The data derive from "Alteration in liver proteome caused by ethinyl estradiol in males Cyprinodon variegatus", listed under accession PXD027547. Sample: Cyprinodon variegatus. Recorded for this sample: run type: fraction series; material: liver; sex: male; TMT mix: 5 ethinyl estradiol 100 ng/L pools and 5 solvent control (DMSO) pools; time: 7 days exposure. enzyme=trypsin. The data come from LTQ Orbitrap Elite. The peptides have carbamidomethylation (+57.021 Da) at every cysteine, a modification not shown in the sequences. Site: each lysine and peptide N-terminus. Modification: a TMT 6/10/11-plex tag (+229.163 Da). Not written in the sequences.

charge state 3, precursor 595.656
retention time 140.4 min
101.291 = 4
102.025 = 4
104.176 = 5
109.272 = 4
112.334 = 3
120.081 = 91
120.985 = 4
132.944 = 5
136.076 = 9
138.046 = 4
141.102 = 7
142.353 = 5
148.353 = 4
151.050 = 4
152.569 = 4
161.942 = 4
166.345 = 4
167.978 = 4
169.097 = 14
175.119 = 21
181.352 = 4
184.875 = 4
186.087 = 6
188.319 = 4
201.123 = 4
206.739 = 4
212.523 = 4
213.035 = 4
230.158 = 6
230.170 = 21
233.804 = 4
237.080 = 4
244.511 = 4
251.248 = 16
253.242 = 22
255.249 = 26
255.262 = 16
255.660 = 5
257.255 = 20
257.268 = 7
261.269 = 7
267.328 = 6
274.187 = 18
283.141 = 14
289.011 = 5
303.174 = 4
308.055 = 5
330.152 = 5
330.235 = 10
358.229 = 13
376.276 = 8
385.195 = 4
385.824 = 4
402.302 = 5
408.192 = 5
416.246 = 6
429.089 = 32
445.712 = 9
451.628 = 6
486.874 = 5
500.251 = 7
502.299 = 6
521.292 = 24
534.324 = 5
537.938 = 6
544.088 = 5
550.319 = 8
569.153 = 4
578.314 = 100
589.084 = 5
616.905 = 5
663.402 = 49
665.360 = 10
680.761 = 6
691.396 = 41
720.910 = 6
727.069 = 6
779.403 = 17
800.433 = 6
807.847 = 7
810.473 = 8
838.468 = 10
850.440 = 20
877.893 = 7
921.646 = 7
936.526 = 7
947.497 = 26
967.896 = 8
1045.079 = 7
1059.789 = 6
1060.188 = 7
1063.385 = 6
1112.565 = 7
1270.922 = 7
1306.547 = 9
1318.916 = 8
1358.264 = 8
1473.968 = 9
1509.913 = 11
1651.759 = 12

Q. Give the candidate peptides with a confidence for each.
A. GAYGLFPANYVEVR
Confidence in the match: firm, 99%

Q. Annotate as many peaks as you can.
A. {"120.081": "immonium F", "136.076": "immonium Y", "175.119": "y(1)", "230.170": "tag ion", "274.187": "y(2)", "283.141": "internal PAN", "330.235": "a(2)", "358.229": "b(2)", "502.299": "y(4)", "521.292": "b(3)", "550.319": "a(4)", "578.314": "b(4)", "663.402": "a(5)", "665.360": "y(5)", "691.396": "b(5)", "779.403": "y(6)", "810.473": "a(6)", "838.468": "b(6)", "850.440": "y(7)", "947.497": "y(8)"}